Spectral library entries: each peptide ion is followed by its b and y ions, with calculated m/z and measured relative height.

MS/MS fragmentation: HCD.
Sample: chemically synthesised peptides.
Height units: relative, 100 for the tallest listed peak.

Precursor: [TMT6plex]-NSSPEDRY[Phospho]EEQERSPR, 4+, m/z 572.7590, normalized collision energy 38
136.589	1	y2++
175.119	19	y1
258.156	30	y4++
272.172	21	y2
322.677	9	y5++
344.213	28	b1
359.204	28	y3
386.707	49	y6++
431.245	57	b2
451.228	29	y7++
477.212	33	y10+++
508.254	8	b7++
515.555	66	y11+++
515.749	4	y8++
518.277	100	b3
590.920	9	y13+++
629.769	3	b8++
637.264	14	y9++
643.944	3	b13+++
648.941	3	y15+++
694.290	17	b9++
705.306	14	b15+++
715.315	4	y10++
744.373	39	b5
758.811	23	b10++
859.399	17	b6
887.362	5	b12++

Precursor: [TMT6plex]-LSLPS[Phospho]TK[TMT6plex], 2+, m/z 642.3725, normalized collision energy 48
343.254	65	b1
376.276	31	y1
430.286	100	b2
477.323	13	y2
543.370	20	b3

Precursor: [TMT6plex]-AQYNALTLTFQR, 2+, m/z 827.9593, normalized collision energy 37
175.119	41	y1
301.207	100	b1
303.178	7	y2
429.266	47	b2
450.246	7	y3
551.294	10	y4
592.329	15	b3
664.378	8	y5
706.372	33	b4
765.425	15	y6
777.409	49	b5
878.509	11	y7
890.493	33	b6
949.547	13	y8
991.541	24	b7
1063.589	18	y9
1104.625	7	b8
1205.673	6	b9
1226.653	18	y10
1352.741	1	b10
1354.711	17	y11

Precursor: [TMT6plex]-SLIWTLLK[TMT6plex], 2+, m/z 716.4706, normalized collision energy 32
317.202	34	b1
376.276	59	y1
430.286	67	b2
489.360	39	y2
543.370	100	b3
602.444	29	y3
703.492	57	y4
729.450	35	b4
830.497	27	b5
889.571	88	y5
943.581	27	b6
1002.655	31	y6
1056.666	23	b7
1115.739	13	y7

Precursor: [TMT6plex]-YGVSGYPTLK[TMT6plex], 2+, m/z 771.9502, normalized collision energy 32
376.276	60	y1
393.234	37	b1
450.255	25	b2
489.360	16	y2
549.323	40	b3
590.407	5	y3
636.355	22	b4
687.460	100	y4
693.377	32	b5
850.524	11	y5
856.440	67	b6
907.545	21	y6
953.493	2	b7
994.577	41	y7
1054.541	12	b8
1093.646	9	y8
1150.667	29	y9
1167.625	12	b9

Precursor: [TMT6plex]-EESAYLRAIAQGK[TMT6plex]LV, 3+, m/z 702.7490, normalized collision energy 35
231.170	19	y2
359.213	55	b1
422.776	9	y6++
488.255	57	b2
539.790	86	b7++
575.287	47	b3
588.428	16	y3
592.887	16	y9++
631.851	21	b9++
645.450	83	y4
646.325	76	b4
649.430	10	y10++
667.369	22	b10++
730.961	12	y11++
759.909	14	b12++
766.480	19	y12++
773.508	59	y5
809.388	100	b5
809.996	76	y13++
844.545	97	y6
874.517	67	y14++
922.472	31	b6
957.629	40	y7
1028.667	45	y8

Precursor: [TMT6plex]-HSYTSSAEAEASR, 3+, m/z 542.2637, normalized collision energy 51
175.119	47	y1
184.118	20	b1++
227.634	13	b2++
262.151	10	y2
309.166	11	b3++
333.188	39	y3
367.229	100	b1
454.261	99	b2
462.231	17	y4
533.268	43	y5
617.324	18	b3
662.310	19	y6
718.372	5	b4
733.348	11	y7
820.380	7	y8
907.412	6	y9

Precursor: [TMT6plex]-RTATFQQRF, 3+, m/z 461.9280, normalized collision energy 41
166.086	15	y1
193.639	18	b1++
244.163	6	b2++
322.187	9	y2
330.206	19	b4++
386.271	6	b1
403.740	32	b5++
450.246	30	y3
467.769	47	b6++
531.798	22	b7++
558.356	4	b3
578.305	100	y4
659.404	11	b4
725.373	40	y5
806.472	15	b5
826.421	18	y6
897.458	13	y7
934.531	7	b6
998.505	11	y8

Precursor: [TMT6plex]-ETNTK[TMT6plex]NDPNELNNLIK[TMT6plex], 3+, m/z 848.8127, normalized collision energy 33
359.213	4	b1
376.276	14	y1
460.260	1	b2
489.360	9	y2
516.808	2	b5++
573.830	3	b6++
602.444	3	y3
631.343	100	b7++
716.487	3	y4
736.891	3	b9++
801.412	7	b10++
830.530	4	y5
857.954	4	b11++
914.976	2	b12++
943.614	2	y6
971.997	4	b13++
1028.539	2	b14++
1085.081	1	b15++
1261.679	2	b7
1283.752	10	y9